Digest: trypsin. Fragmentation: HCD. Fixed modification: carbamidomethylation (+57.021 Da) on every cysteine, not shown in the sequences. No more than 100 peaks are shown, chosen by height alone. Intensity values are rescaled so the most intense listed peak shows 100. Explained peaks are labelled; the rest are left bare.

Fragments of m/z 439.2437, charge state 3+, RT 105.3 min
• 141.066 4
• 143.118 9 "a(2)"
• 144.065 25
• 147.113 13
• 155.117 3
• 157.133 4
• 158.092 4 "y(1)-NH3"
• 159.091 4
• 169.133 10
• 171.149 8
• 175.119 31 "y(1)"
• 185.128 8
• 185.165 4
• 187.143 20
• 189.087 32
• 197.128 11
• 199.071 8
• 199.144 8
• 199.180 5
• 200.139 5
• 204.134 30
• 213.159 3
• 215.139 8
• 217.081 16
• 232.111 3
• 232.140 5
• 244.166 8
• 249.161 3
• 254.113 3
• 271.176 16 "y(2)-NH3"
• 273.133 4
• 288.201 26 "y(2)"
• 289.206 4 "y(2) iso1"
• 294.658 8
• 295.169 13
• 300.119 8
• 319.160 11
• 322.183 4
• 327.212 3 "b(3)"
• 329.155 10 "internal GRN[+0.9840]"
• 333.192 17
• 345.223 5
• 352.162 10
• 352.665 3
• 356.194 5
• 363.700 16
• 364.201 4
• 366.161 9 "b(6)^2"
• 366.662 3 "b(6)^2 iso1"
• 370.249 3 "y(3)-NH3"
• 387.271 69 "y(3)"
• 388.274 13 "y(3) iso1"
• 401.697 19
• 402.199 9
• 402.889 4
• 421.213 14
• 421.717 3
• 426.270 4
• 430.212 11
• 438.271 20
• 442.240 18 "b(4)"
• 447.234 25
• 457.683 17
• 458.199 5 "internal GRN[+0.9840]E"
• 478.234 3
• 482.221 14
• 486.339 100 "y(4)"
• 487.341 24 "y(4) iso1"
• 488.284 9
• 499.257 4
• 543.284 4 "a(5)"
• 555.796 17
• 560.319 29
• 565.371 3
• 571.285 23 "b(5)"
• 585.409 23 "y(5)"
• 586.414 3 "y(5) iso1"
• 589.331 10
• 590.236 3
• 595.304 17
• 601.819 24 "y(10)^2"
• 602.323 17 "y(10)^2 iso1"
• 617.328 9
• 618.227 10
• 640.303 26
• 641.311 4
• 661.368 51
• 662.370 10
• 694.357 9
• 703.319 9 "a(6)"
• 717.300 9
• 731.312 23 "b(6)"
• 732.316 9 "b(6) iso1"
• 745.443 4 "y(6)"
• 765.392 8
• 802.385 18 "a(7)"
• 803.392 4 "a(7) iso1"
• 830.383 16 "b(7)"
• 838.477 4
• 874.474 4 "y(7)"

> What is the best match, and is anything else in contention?
IGRN[+0.9840]ECVVVIR (almost certain)

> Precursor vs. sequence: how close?
m/z (calc) = 439.2432; error = +1.1 ppm.

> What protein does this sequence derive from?
Eukaryotic translation initiation factor 2 subunit 1 (EIF2S1, P05198), residues 65 to 75.